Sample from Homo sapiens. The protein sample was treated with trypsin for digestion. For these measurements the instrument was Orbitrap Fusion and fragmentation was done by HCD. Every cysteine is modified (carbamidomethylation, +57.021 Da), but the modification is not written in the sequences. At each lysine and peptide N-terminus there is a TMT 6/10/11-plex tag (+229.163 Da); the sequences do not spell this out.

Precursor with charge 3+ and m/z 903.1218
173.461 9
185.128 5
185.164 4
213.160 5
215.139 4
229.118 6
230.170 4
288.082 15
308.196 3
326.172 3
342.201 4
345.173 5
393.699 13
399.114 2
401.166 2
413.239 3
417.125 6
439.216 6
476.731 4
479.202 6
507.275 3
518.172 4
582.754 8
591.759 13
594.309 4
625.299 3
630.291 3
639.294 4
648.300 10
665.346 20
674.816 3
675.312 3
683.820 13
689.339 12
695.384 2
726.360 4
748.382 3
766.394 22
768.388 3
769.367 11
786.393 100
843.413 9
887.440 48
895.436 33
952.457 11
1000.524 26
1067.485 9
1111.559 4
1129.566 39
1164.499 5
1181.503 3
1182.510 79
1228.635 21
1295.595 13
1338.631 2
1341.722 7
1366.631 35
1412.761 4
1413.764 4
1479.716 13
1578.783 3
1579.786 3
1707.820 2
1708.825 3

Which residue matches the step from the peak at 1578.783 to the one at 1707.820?
The difference is 129.037, which corresponds to glutamate (E), residue mass 129.043.

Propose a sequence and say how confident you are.
YNSATEGN[Deamidated]DIALVEITPPISCGR
Chance of being right: 0.99

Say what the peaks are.
185.128  int. IA
185.164  int. LV-CO
213.160  int. LV
215.139  int. IT
229.118  int. DI
230.170  whole tag
288.082  int. GN[Deamidated]D
308.196  int. PPI
342.201  int. LVE
345.173  y6 2+
393.699  y7 2+
401.166  int. GN[Deamidated]DI
413.239  int. DIAL
417.125  int. EGN[Deamidated]D
479.202  y4
507.275  b2
594.309  b3
665.346  b4
689.339  y6
748.382  b5-H2O
766.394  b5
768.388  y7-H2O
769.367  y7-NH3
786.393  y7
887.440  y8
895.436  b6
952.457  b7
1000.524  y9
1067.485  b8
1111.559  y10-H2O
1129.566  y10
1164.499  b9-H2O
1182.510  b9
1228.635  y11
1295.595  b10
1338.631  a11
1341.722  y12
1366.631  b11
1412.761  y13
1413.764  y13 13C
1479.716  b12
1578.783  b13
1579.786  b13 13C
1707.820  b14
1708.825  b14 13C

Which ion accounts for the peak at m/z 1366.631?
What appears at m/z 1366.631 is b11, namely the first 11 residues (YNSATEGNDIA), charge 1+.

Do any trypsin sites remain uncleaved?
No, none.

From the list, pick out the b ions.
b2, b3, b4, b5, b6, b7, b8, b9, b10, b11, b12, b13 and b14.

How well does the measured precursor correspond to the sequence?
Taking 903.1197 as the calculated m/z, the error equals +2.3 ppm.